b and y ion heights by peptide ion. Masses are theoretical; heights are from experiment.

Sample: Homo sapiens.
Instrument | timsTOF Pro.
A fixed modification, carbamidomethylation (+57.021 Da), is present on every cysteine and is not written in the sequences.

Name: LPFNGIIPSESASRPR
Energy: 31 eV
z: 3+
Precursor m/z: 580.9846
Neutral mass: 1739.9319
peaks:
    272.172	2039 "y2"
    337.191	3154 "y6^2"
    358.213	3076 "b3"
    445.228	2461 "y8^2"
    472.255	3423 "b4"
    493.754	10000 "y9^2"
    529.277	3115 "b5"
    550.296	8306 "y10^2"
    586.342	846 "y5"
    606.838	5190 "y11^2"
    635.349	7192 "y12^2"
    642.361	1384 "b6"
    673.374	2192 "y6"
    692.371	6885 "y13^2"
    735.391	1731 "b14^2"
    755.445	385 "b7"
    765.905	5962 "y14^2"
    783.917	2922 "b15^2"
    802.417	2847 "y7"
    814.431	2307 "y15^2"
    889.449	1346 "y8"
    986.501	1808 "y9"
    1099.585	385 "y10"
    1226.642	500 "b12"
    1269.691	2076 "y12"
END

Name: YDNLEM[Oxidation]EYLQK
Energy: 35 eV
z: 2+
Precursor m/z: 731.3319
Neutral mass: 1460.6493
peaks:
    275.171	4270 "y2"
    279.098	7080 "b2"
    388.255	3372 "y3"
    393.140	10000 "b3"
    506.225	7979 "b4"
    680.361	9214 "y5"
    827.397	7529 "y6"
    956.439	3372 "y7"
    1183.566	1124 "y9"
    1298.593	1124 "y10"
END

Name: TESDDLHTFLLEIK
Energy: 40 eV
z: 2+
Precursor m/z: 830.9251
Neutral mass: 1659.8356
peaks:
    231.098	3242 "b2"
    260.197	4526 "y2"
    318.130	7363 "b3"
    389.239	4258 "y3"
    433.157	5879 "b4"
    502.324	4595 "y4"
    548.183	6484 "b5"
    615.408	4189 "y5"
    661.268	1418 "b6"
    762.476	4460 "y6"
    798.326	4797 "b7"
    863.524	4324 "y7"
    899.374	3108 "b8"
    1000.583	10000 "y8"
    1046.443	3784 "b9"
    1113.667	4055 "y9"
    1159.527	878 "b10"
    1228.694	5337 "y10"
    1272.611	2230 "b11"
    1401.653	2162 "b12"
    1430.753	1621 "y12"
END

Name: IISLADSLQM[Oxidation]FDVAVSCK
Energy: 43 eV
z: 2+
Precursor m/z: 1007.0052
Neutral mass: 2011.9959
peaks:
    314.207	5913 "b3"
    394.175	6880 "y3"
    427.292	10000 "b4"
    493.244	5054 "y4"
    498.329	3118 "b5"
    564.281	5806 "y5"
    613.356	3225 "b6"
    700.388	7852 "b7"
    778.376	4839 "y7"
    925.445	1183 "y8"
    941.530	3333 "b9"
    1072.480	6021 "y9"
    1200.539	4839 "y10"
    1400.655	6772 "y12"
END

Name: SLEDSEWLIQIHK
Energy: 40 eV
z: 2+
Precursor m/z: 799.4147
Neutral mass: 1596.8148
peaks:
    284.172	10000 "y2"
    330.166	7744 "b3"
    397.256	9678 "y3"
    445.193	4302 "b4"
    525.314	3333 "y4"
    532.225	5054 "b5"
    638.398	9463 "y5"
    661.268	9678 "b6"
    751.482	7202 "y6"
    847.347	5913 "b7"
    937.562	3765 "y7"
    960.431	6235 "b8"
    1066.604	4409 "y8"
    1153.636	3872 "y9"
    1397.706	1290 "y11"
END

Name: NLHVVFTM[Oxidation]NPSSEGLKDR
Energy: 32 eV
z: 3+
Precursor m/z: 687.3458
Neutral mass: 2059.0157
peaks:
    228.134	1217 "b2"
    290.146	781 "y2"
    294.677	1680 "y5^2"
    359.198	728 "y6^2"
    365.193	5977 "b3"
    402.714	1494 "y7^2"
    406.227	1164 "b7^2"
    418.241	1415 "y3"
    446.230	1813 "y8^2"
    464.262	7300 "b4"
    479.744	1058 "b8^2"
    494.757	10000 "y9^2"
    531.325	3147 "y4"
    536.766	1085 "b9^2"
    551.778	1825 "y10^2"
    563.330	7383 "b5"
    585.292	1138 "b10^2"
    588.346	6470 "y5"
    625.296	2076 "y11^2"
    628.808	1111 "b11^2"
    672.324	317 "b12^2"
    675.820	3506 "y12^2"
    710.398	4788 "b6"
    717.389	2805 "y6"
    749.354	2949 "y13^2"
    765.356	793 "b14^2"
    798.888	8110 "y14^2"
    804.421	7524 "y7"
    811.446	2275 "b7"
    848.422	2988 "y15^2"
    885.946	662 "b16^2"
    891.453	3875 "y8"
    916.952	1403 "y16^2"
    943.459	781 "b17^2"
    958.482	1403 "b8"
    973.494	886 "y17^2"
    988.506	8057 "y9"
    1072.524	2817 "b9"
    1102.549	2090 "y10"
    1249.584	344 "y11"
    1256.609	569 "b11"
    1350.632	145 "y12"
    1497.700	291 "y13"
END

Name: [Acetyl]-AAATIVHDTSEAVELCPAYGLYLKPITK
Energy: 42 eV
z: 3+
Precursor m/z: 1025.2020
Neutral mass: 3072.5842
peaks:
    185.092	7080 "b2"
    248.160	1740 "y2"
    256.129	2920 "b3"
    458.297	5527 "y4"
    470.261	3850 "b5"
    569.329	3975 "b6"
    569.772	3604 "b11^2"
    586.392	1428 "y5"
    598.358	1863 "y10^2"
    605.291	4473 "b12^2"
    633.876	3975 "y11^2"
    654.825	10000 "b13^2"
    682.403	9937 "y12^2"
    699.476	5029 "y6"
    706.388	2422 "b7"
    719.346	3167 "b14^2"
    762.418	2422 "y13^2"
    775.888	3044 "b15^2"
    821.415	807 "b8"
    855.904	2610 "b16^2"
    862.540	1428 "y7"
    968.534	621 "y17^2"
    1009.495	1305 "b10"
    1032.645	2050 "y9"
    1076.572	3914 "y19^2"
    1138.537	3914 "b11"
    1184.609	2732 "y21^2"
    1209.575	2795 "b12"
    1253.138	2920 "y22^2"
    1266.746	1987 "y11"
    1302.672	3540 "y23^2"
    1308.643	1490 "b13"
    1308.654	3540 "b24^2"
    1363.798	621 "y12"
    1437.686	2856 "b14"
    1523.829	683 "y13"
END

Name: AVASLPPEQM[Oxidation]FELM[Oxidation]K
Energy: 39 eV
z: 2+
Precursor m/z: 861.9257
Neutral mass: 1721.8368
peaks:
    242.150	5156 "b3"
    329.182	10000 "b4"
    442.266	6104 "b5"
    536.275	4316 "y4"
    539.319	6738 "b6"
    683.343	4211 "y5"
    830.379	3157 "y6"
    958.437	4421 "y7"
    1087.480	7578 "y8"
    1184.533	3894 "y9"
    1281.585	2421 "y10"
    1316.619	3579 "b12"
    1394.669	1158 "y11"
    1429.703	1158 "b13"
END

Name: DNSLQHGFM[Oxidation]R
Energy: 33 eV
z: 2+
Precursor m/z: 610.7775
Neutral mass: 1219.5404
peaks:
    230.077	8154 "b2"
    317.109	5000 "b3"
    430.193	3691 "b4"
    469.223	5464 "y3"
    526.244	6309 "y4"
    558.252	4077 "b5"
    663.303	10000 "y5"
    695.311	3076 "b6"
    752.332	5078 "b7"
    791.362	3538 "y6"
    904.446	3462 "y7"
    991.478	3154 "y8"
    1046.436	1615 "b9"
END